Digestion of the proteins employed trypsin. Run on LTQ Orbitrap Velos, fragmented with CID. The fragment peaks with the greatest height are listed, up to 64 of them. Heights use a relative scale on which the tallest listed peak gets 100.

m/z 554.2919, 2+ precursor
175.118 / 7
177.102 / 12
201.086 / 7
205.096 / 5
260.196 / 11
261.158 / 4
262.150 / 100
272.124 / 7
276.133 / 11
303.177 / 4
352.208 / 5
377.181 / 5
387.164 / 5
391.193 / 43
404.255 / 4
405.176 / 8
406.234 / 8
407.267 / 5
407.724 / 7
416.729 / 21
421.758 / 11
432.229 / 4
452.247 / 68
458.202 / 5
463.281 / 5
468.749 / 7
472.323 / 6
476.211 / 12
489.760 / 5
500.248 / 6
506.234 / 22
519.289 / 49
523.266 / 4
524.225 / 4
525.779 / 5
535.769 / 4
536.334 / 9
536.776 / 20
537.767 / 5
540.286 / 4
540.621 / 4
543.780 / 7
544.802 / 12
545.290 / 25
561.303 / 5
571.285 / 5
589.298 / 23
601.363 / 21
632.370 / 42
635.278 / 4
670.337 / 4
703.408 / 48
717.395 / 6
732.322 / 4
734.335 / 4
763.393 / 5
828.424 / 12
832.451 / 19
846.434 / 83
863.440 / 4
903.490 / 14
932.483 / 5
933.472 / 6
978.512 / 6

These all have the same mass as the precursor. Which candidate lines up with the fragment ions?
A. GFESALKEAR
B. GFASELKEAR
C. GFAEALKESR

Answer: C (GFAEALKESR). Matched b and y ion counts: 6 for A, 9 for B and 20 for C.

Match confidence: almost certain
Peak labels:
y2: 262.150
b8: 846.434
y8 2+: 452.247
y4: 519.289
y6: 703.408
y3: 391.193
y5: 632.370
precursor-H2O 2+: 545.290
b6: 589.298
y7 2+: 416.729
y7: 832.451
y8: 903.490
b8-H2O: 828.424
a2: 177.102
b5: 476.211
b3: 276.133
b4: 405.176
y1: 175.118
y7-H2O 2+: 407.724
int. AE: 201.086
int. AEA: 272.124
b7: 717.395
b9: 933.472
b6-H2O: 571.285
b4-H2O: 387.164
y6 2+: 352.208
y9 2+: 525.779
b5-H2O: 458.202
a4: 377.181
a6: 561.303
b2: 205.096